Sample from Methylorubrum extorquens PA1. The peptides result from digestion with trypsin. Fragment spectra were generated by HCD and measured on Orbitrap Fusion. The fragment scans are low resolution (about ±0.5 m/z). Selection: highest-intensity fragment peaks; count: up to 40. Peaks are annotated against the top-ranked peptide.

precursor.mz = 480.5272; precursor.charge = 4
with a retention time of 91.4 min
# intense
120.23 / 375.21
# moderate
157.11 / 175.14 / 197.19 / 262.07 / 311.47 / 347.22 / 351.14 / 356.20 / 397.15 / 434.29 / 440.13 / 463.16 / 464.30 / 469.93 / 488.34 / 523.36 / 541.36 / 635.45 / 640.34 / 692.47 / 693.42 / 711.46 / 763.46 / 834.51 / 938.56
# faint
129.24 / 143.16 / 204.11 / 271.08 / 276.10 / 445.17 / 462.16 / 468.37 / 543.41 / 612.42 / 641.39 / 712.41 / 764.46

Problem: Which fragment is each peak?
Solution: [(175.14, "y_1 +R"), (262.07, "y_2 +S"), (375.21, "y_3 +L"), (488.34, "y_4 +L"), (635.45, "y_5 +F"), (692.47, "y_6 +G"), (763.46, "y_7 +A"), (834.51, "y_8 +A"), (440.13, "b_4"), (541.36, "b_5 +T"), (271.08, "b_5++"), (711.46, "b_7 +VA"), (356.20, "b_7++"), (434.29, "b_9++ +VG"), (938.56, "b_10 +A"), (469.93, "b_10++"), (543.41, "b_11++ +F"), (157.11, "y_1-H2O"), (523.36, "b_5-H2O"), (612.42, "a_6"), (640.34, "y_13++ or b_6"), (120.23, "immonium F"), (712.41, "b_7 13C"), (764.46, "y_7 13C")]

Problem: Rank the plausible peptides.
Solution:
1. RSPVTVAVGAFAAGFLLSR (99%)

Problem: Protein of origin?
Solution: DUF883 domain-containing protein (KEC54_08935, A0AAX3WLT6), residues 122 to 140; the same sequence is also encoded elsewhere (other genes: 2).

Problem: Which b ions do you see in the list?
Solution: b4, b5, b7, b9, b10 and b11.